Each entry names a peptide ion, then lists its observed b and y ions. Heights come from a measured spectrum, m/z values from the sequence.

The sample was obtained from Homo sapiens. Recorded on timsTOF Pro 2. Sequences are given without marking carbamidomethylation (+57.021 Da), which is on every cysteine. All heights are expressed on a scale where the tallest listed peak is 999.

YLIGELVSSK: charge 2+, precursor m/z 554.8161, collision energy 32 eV
321.177/341 y3,
420.245/794 y4,
533.329/145 y5,
662.372/514 y6,
719.393/649 y7,
832.477/999 y8,
945.562/588 y9

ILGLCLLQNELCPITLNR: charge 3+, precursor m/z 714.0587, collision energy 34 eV
437.234/999 y7^2,
503.294/176 y4,
557.312/198 b5,
616.378/739 y5,
670.396/282 b6,
713.430/541 y6,
873.461/286 y7,
911.538/568 b8,
986.545/330 y8,
1154.624/330 b10

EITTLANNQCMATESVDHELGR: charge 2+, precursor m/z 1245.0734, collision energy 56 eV
629.350/422 b6,
726.353/642 y6,
825.421/714 y7,
912.453/402 y8,
985.495/435 b9,
1041.496/999 y9